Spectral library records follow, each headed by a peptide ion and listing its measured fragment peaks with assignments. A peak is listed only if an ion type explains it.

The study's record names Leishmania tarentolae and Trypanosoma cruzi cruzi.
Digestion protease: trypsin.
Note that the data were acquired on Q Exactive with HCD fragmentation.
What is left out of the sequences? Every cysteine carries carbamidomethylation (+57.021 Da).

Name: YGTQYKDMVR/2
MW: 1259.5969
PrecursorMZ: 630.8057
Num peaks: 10
101.072 26 imm Q
104.053 30 imm M
136.076 100 imm Y
175.119 98 y1
221.093 28 b2
405.226 45 y3
520.255 31 y4
648.351 53 y5
811.417 64 y6
939.463 27 y7
Confidence: 99%